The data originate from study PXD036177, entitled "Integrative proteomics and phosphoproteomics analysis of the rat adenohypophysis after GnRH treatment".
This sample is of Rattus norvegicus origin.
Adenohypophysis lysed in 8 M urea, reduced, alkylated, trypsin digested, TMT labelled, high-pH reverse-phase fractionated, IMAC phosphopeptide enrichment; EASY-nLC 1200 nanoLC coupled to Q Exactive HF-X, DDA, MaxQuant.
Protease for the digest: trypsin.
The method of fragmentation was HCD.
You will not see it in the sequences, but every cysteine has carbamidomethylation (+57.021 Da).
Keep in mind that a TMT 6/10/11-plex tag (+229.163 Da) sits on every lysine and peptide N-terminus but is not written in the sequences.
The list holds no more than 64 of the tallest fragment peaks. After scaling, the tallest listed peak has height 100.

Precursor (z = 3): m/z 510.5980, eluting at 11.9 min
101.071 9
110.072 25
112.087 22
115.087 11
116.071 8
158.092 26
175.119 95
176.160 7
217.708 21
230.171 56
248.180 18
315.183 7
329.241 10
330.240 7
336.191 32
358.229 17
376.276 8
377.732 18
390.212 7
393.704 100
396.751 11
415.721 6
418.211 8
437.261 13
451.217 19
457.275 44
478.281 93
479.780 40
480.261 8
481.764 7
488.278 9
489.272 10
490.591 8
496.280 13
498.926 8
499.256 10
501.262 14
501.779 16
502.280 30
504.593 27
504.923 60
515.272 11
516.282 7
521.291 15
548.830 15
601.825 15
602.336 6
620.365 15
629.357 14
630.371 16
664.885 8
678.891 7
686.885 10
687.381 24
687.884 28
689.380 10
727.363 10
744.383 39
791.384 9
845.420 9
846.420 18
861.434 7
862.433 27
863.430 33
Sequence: RGADDDRGPWR, very strong
Elemental formula: C61[13C]4H101N22[15N]O20; Monoisotopic mass: 1528.7698 Da; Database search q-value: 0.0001; Protein match: Eukaryotic translation initiation factor 3 subunit A (Eif3a, Q1JU68); Protein positions: 1111-1121; Observed mass: 1528.772 Da; Order taken from the database: R1-D4, G8-W10
Matched peaks: y6++ 393.704; y1 175.119; p-NH3+++ 504.923; whole tag 230.171; b5 744.383; y5++ 336.191; p-H2O+++ 504.593; y1-NH3 158.092; Imm-R-NH3 112.087; y7++ 451.217; b4 629.357; y4 515.272; b5-NH3 727.363; b7-H2O++ 499.256; b4++ 315.183